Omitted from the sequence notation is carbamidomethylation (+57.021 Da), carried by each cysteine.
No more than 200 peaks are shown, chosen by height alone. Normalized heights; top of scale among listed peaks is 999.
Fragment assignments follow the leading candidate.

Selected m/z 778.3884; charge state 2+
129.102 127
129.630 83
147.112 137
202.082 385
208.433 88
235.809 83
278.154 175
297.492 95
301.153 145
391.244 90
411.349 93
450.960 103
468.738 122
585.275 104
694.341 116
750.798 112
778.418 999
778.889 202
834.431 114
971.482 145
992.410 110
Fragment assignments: 147.11 [y1] | 278.15 [y2] | 391.24 [y3] | 834.43 [y7] | 971.48 [y8] | 202.08 [b2] | 301.15 [b3] | 585.28 [b5] | 129.10 [y1-H2O]
Best hit: SNVFHHNVTELMK
Reliability: near certain, 99%
Calculated mass: 1554.7613 Da
Precursor error: +0.6 ppm
Intensity explained: 39%
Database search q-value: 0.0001
Residues whose order the peaks leave open: S1-N2, F4-H5, N7-E10

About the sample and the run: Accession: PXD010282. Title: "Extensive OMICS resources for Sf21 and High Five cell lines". Species listed for the study: Spodoptera frugiperda and Trichoplusia ni. Sample details: strain: High Five; material: cells; extract: tryptic peptides, high pH reversed-phase prefractionated; method: MaxQuant Andromeda peak list, HCD FTMS. The proteins had been digested by trypsin. These are deconvoluted peaks, so an ion of higher charge, the precursor included, can appear at its 1+ m/z.